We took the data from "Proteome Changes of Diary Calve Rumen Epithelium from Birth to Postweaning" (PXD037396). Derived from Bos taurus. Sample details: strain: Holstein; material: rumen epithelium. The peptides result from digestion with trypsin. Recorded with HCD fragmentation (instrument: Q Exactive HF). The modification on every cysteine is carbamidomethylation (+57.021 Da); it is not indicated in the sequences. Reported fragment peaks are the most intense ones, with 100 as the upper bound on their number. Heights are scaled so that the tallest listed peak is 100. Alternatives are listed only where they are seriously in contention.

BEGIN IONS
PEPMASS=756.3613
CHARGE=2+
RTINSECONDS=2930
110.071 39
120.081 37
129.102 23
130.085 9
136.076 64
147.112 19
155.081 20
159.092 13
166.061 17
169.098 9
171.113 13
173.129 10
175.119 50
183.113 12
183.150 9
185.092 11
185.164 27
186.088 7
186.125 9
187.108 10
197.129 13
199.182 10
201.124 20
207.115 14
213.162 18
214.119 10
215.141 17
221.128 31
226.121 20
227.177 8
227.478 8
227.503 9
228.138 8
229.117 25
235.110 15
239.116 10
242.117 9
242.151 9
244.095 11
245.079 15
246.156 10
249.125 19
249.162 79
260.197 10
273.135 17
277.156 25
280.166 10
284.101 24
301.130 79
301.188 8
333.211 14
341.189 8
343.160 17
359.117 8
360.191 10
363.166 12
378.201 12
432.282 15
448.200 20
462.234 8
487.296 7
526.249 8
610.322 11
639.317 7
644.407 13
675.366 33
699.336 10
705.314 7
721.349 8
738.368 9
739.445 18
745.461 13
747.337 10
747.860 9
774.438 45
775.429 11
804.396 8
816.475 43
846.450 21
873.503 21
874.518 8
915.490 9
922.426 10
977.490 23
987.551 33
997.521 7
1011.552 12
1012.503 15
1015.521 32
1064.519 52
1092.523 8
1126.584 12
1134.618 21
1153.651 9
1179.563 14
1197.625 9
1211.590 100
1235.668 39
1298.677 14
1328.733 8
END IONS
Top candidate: YHFSMGLLMGEAR - 0.99
PTMs: none
Molecular formula: C67H102N18O18S2
Mass error: +1.3 ppm
Intensity explained: 28%
Source protein: Glutamine--tRNA ligase (QARS1, Q3MHH4)
Measured neutral mass: 1510.708 Da
Residues the ladder does not order: Y1-H2, G6-E11
Labelled peaks: 1211.590 = y11, 301.130 = b2, 136.076 = Y immonium, 1064.519 = y10, 175.119 = y1, 110.071 = H immonium, 120.081 = F immonium, 977.490 = y9, 846.450 = y8, 448.200 = b3, 273.135 = a2, 246.156 = y2